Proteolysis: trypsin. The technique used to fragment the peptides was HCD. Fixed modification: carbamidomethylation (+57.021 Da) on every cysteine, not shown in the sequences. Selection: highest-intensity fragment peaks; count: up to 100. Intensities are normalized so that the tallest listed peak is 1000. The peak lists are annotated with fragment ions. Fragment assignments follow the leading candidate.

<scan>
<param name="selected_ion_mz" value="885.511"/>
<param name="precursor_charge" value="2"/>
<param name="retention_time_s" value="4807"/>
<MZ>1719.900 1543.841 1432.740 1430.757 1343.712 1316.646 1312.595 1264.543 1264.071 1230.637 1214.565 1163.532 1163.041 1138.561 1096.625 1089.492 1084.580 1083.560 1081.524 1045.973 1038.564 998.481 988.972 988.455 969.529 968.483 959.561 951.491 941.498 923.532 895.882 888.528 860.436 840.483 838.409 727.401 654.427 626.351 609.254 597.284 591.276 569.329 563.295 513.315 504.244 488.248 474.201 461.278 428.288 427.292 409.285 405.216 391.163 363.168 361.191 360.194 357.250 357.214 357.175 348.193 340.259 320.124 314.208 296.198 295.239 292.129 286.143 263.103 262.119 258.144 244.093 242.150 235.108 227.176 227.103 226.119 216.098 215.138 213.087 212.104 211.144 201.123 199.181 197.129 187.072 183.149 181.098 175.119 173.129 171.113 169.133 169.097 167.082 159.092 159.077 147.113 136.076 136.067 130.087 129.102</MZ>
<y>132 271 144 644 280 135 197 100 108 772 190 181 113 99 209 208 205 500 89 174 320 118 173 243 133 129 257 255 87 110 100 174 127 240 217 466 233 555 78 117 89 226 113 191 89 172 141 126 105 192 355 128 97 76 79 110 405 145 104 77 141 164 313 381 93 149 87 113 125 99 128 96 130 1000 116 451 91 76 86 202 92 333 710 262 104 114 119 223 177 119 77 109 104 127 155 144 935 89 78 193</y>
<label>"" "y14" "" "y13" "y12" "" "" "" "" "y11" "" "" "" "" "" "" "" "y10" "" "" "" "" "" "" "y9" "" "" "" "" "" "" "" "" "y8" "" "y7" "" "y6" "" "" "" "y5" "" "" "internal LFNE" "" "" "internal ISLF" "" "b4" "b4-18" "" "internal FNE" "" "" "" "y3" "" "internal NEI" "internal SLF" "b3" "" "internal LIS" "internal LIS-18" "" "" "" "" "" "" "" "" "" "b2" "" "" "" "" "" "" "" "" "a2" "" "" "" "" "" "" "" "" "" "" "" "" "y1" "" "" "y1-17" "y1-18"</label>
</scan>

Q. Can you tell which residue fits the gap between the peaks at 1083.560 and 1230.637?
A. The observed gap, 147.077, agrees with the residue mass of phenylalanine (F), 147.068.

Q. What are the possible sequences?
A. ILISLFNEITGPDPLK
Conf.: almost certain

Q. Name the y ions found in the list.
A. y1, y3, y5, y6, y7, y8, y9, y10, y11, y12, y13 and y14.

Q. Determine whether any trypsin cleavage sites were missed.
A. No missed cleavages.

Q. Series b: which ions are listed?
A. b2, b3 and b4.

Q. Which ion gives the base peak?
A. m/z 227.176 is due to b2, that is, the first 2 residues (IL), charge 1+.